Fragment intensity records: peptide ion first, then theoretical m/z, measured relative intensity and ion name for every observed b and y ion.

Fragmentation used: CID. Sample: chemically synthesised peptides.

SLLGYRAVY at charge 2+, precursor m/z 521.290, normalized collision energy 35
(182.081, 430) y(1)
(201.123, 350) b(2)
(281.150, 90) y(2)
(314.207, 230) b(3)
(352.187, 30) y(3)
(371.229, 90) b(4)
(381.219, 30) b(7)++
(421.232, 1000) y(7)++
(430.753, 480) b(8)++
(477.774, 30) y(8)++
(508.288, 110) y(4)
(534.292, 20) b(5)
(671.351, 190) y(5)
(690.393, 70) b(6)
(728.373, 810) y(6)
(761.430, 160) b(7)
(841.457, 740) y(7)
(860.499, 880) b(8)

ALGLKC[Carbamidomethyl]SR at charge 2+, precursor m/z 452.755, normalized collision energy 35
(175.119, 20) y(1)
(185.128, 120) b(2)
(242.150, 200) b(3)
(262.151, 40) y(2)
(275.642, 80) y(4)++
(332.184, 70) y(5)++
(355.234, 40) b(4)
(360.695, 1000) y(6)++
(417.237, 400) y(7)++
(422.182, 400) y(3)
(550.277, 590) y(4)
(643.360, 10) b(6)
(663.361, 90) y(5)
(720.382, 590) y(6)
(730.392, 20) b(7)

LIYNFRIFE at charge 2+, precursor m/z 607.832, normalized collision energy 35
(227.175, 200) b(2)
(390.239, 50) b(3)
(494.748, 210) y(7)++
(504.282, 60) b(4)
(551.290, 30) y(8)++
(564.314, 300) y(4)
(651.350, 110) b(5)
(711.382, 170) y(5)
(825.425, 200) y(6)
(988.489, 1000) y(7)
(1101.573, 20) y(8)

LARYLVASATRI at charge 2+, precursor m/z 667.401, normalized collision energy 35
(341.230, 20) b(3)
(547.320, 20) y(5)
(601.854, 60) b(11)++
(610.859, 1000) y(11)++
(617.377, 10) b(5)
(618.357, 40) y(6)
(716.445, 20) b(6)
(717.425, 50) y(7)
(787.482, 20) b(7)
(830.509, 30) y(8)
(874.515, 10) b(8)
(945.552, 20) b(9)
(993.573, 50) y(9)
(1046.599, 20) b(10)

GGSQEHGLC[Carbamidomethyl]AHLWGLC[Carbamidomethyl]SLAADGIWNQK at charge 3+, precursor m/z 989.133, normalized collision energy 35
(327.136, 20) b(7)++
(373.203, 20) y(6)++
(383.678, 20) b(8)++
(389.214, 130) y(3)
(430.717, 40) y(7)++
(459.183, 20) b(5)
(466.235, 20) y(8)++
(499.211, 30) b(10)++
(558.296, 90) y(10)++
(567.741, 240) b(11)++
(575.294, 350) y(4)
(596.242, 160) b(6)
(624.283, 380) b(12)++
(653.264, 50) b(7)
(681.827, 20) y(12)++
(688.378, 100) y(5)
(717.323, 420) b(13)++
(738.369, 10) y(13)++
(745.399, 990) y(6)
(766.348, 130) b(8)
(766.880, 80) y(14)++
(802.375, 640) b(15)++
(859.920, 150) y(15)++
(860.426, 500) y(7)
(882.391, 520) b(16)++
(916.462, 70) y(16)++
(925.907, 380) b(17)++
(926.378, 410) b(9)
(931.463, 710) y(8)
(982.449, 40) b(18)++
(997.416, 90) b(10)
(1002.500, 460) y(9)
(1017.967, 1000) b(19)++
(1020.510, 40) y(18)++
(1053.486, 660) b(20)++
(1100.525, 120) y(19)++
(1110.999, 960) b(21)++
(1115.584, 200) y(10)
(1134.474, 210) b(11)
(1139.510, 190) b(22)++
(1157.067, 60) y(20)++
(1185.578, 400) y(21)++
(1196.052, 740) b(23)++
(1202.616, 300) y(11)
(1247.559, 230) b(12)
(1254.107, 160) y(22)++
(1289.092, 670) b(24)++
(1318.628, 60) y(23)++
(1346.113, 220) b(25)++
(1362.647, 380) y(12)
(1382.658, 20) y(24)++
(1410.142, 120) b(26)++
(1426.174, 20) y(25)++
(1433.638, 120) b(13)
(1475.731, 80) y(13)
(1490.659, 30) b(14)
(1532.753, 390) y(14)
(1603.743, 30) b(15)
(1718.832, 180) y(15)
(1763.774, 20) b(16)
(1831.916, 40) y(16)

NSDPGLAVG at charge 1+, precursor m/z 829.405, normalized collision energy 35
(513.303, 350) y(6)
(584.267, 240) b(6)
(628.330, 50) y(7)
(655.305, 490) b(7)
(754.373, 1000) b(8)

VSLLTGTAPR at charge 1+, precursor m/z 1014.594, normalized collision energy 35
(300.192, 135) b(3)
(343.209, 541) y(3)
(413.276, 216) b(4)
(444.257, 459) y(4)
(501.278, 1000) y(5)
(514.324, 189) b(5)
(571.345, 189) b(6)
(602.326, 757) y(6)
(672.393, 378) b(7)
(715.410, 729) y(7)
(743.430, 541) b(8)
(828.494, 946) y(8)
(840.483, 81) b(9)
(915.526, 270) y(9)

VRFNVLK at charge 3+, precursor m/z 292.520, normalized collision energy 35
(128.592, 520) b(2)++
(130.602, 30) y(2)++
(147.113, 200) y(1)
(180.136, 140) y(3)++
(237.158, 240) y(4)++
(256.177, 210) b(2)
(259.148, 250) b(4)++
(260.197, 1000) y(2)
(308.682, 330) b(5)++
(310.692, 480) y(5)++
(359.265, 260) y(3)
(365.224, 40) b(6)++
(388.742, 380) y(6)++
(403.245, 90) b(3)
(473.308, 40) y(4)
(517.288, 240) b(4)

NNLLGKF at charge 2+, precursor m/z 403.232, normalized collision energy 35
(166.086, 320) y(1)
(229.093, 510) b(2)
(294.181, 90) y(2)
(320.692, 60) b(6)++
(342.177, 810) b(3)
(346.211, 40) y(6)++
(351.203, 700) y(3)
(455.261, 370) b(4)
(464.287, 1000) y(4)
(512.283, 50) b(5)
(577.371, 650) y(5)
(640.378, 340) b(6)
(691.414, 30) y(6)

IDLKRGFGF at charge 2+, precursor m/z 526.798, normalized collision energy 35
(223.108, 20) y(2)
(229.118, 30) b(2)
(356.200, 10) y(6)++
(412.742, 1000) y(7)++
(415.748, 20) b(7)++
(444.259, 30) b(8)++
(470.297, 180) b(4)
(583.299, 50) y(5)
(626.398, 10) b(5)
(711.394, 60) y(6)
(824.478, 50) y(7)
(830.488, 10) b(7)
(939.505, 20) y(8)

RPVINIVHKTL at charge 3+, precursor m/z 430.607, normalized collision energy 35
(132.102, 13) y(1)
(233.150, 39) y(2)
(233.660, 26) b(4)++
(249.655, 132) y(4)++
(254.161, 53) b(2)
(290.682, 92) b(5)++
(299.190, 263) y(5)++
(347.224, 290) b(6)++
(353.230, 303) b(3)
(355.732, 79) y(6)++
(361.245, 145) y(3)
(396.758, 105) b(7)++
(412.753, 329) y(7)++
(465.288, 105) b(8)++
(466.314, 211) b(4)
(469.295, 13) y(8)++
(498.303, 842) y(4)
(518.829, 26) y(9)++
(529.335, 526) b(9)++
(567.356, 66) y(10)++
(579.859, 276) b(10)++
(580.357, 1000) b(5)
(597.372, 447) y(5)
(693.441, 605) b(6)
(710.456, 66) y(6)
(792.509, 92) b(7)
(824.499, 26) y(7)

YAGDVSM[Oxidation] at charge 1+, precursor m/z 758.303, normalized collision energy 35
(235.108, 80) b(2)
(253.085, 190) y(2)
(292.129, 10) b(3)
(352.154, 150) y(3)
(407.156, 150) b(4)
(467.181, 20) y(4)
(506.225, 1000) b(5)
(524.202, 240) y(5)
(593.257, 460) b(6)
(595.239, 50) y(6)

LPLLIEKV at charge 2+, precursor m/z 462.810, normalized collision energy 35
(211.144, 100) b(2)
(244.658, 320) y(4)++
(246.181, 70) y(2)
(324.228, 140) b(3)
(357.742, 70) y(6)++
(375.224, 80) y(3)
(404.271, 1000) b(7)++
(406.268, 710) y(7)++
(437.312, 100) b(4)
(488.308, 110) y(4)
(550.396, 60) b(5)
(601.392, 190) y(5)
(679.439, 100) b(6)
(714.476, 140) y(6)
(807.534, 150) b(7)
(811.529, 110) y(7)